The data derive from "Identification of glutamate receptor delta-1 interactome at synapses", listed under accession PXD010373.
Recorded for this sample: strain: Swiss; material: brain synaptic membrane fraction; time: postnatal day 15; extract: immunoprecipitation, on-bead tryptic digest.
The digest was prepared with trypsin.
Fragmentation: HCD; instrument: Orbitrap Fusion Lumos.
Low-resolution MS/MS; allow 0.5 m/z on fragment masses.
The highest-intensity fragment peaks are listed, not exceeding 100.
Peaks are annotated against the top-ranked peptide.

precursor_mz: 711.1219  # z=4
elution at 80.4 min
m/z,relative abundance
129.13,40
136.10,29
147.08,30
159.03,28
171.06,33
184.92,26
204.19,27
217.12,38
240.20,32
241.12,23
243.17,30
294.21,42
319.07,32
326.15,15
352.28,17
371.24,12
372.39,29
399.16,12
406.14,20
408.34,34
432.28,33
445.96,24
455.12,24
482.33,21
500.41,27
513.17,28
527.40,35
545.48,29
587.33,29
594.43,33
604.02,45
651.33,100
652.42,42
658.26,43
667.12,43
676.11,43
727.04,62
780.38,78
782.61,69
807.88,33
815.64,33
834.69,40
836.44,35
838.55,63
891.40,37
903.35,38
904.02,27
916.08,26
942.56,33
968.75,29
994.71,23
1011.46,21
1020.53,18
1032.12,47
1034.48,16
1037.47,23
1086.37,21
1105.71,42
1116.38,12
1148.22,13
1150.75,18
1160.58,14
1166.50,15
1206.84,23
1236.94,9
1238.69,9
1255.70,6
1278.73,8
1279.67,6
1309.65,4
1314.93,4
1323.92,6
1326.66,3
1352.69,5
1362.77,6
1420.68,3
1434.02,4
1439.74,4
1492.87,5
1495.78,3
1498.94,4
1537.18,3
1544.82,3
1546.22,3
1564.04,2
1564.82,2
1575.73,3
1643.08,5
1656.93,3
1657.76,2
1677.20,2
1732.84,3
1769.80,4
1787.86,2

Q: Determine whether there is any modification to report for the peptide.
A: No.

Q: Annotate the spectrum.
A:
147.08: y1
294.21: y2
408.34: y3
594.43: y5
651.33: y6
326.15: y6^2
780.38: y7
455.12: y8^2
1037.47: y9
1166.50: y10
243.17: b2
527.40: b4
994.71: b8
676.11: b11^2
838.55: b14^2
903.35: b15^2
129.13: y1-H2O
1020.53: y9-NH3
372.39: b3-H2O
1544.82: b13-H2O
652.42: y6 iso1

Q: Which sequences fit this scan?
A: EIFHPEIQKDLLVLEEQEGSVNFK - confident, 99%

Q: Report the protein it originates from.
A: GTPase-activating Rap/Ran-GAP domain-like protein 3 (Garnl3, Q3V0G7), residues 204 to 227.

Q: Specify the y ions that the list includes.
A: y1, y2, y3, y5, y6, y7, y8, y9 and y10.

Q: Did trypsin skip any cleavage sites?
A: Yes, 1: after K9.

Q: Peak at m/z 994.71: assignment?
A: The ion at m/z 994.71 is b8, corresponding to the first 8 residues (EIFHPEIQ), charge 1+.